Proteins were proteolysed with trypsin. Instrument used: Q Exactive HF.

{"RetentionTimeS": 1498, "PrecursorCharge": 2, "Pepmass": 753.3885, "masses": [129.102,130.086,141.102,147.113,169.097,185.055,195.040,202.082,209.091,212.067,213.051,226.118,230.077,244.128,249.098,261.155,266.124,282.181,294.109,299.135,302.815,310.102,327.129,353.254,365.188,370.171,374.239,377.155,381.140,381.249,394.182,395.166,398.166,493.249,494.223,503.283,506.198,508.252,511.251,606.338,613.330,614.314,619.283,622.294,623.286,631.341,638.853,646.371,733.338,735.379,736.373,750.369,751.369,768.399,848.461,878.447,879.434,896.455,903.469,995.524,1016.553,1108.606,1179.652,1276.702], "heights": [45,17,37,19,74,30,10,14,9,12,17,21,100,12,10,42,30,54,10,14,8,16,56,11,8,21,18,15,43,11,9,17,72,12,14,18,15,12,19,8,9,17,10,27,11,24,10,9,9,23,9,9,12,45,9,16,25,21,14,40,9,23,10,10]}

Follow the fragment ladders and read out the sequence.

Neutral mass 1504.762 Da (precursor m/z 753.3885, 2+).

From a start of water plus a proton (19.018), the y ions read from the C-terminal end:
y1 147.113: +128.095 = K
y2 261.155: +114.042 = N
y3 374.239: +113.084 = L/I
y4 503.283: +129.044 = E
y5 631.341: +128.058 = Q
y6 768.399: +137.058 = H
y7 896.455: +128.056 = Q
y8 995.524: +99.069 = V
y9 1108.606: +113.082 = L/I
y10 1179.652: +71.046 = A
y11 1276.702: +97.050 = P
Mass difference, last y ion to MH+: 229.07 = a gap, perhaps D + N

b ions read from the N-terminal end; the starting point is a proton (1.007):
b2 230.077: +229.070 = a gap, perhaps D + N
b3 327.129: +97.052 = P
b4 398.166: +71.037 = A
b5 511.251: +113.085 = L/I

That gives (229.070 Da)PALVQHQELNK; these steps do not settle the rest. L is written for L/I.

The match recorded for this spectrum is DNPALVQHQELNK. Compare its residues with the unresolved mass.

The gap of 229.070 is DN, calculated 229.070.
Whole peptide: calculated 1504.763 Da, measured 1504.762.

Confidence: almost certain, 99%
Assigned peaks:
y1-H2O 129.102
y1-NH3 130.086
PA-CO internal 141.102
y1 147.113
PA internal 169.097
a2 202.082
b2-H2O 212.067
b2-NH3 213.051
b2 230.077
y2-NH3 244.128
y2 261.155
QH internal 266.124
PAL internal 282.181
a3 299.135
b3-NH3 310.102
b3 327.129
a4 370.171
y3 374.239
HQE-H2O internal 377.155
b4-NH3 381.140
PALV internal 381.249
QHQ internal 394.182
HQE internal 395.166
b4 398.166
VQHQ internal 493.249
b5-NH3 494.223
y4 503.283
HQEL internal 508.252
b5 511.251
y5-H2O 613.330
y5-NH3 614.314
y5 631.341
y11++ 638.853
PALVQH internal 646.371
y6-NH3 751.369
y6 768.399
y7-H2O 878.447
y7-NH3 879.434
y7 896.455
y8 995.524
y9 1108.606
y10 1179.652
y11 1276.702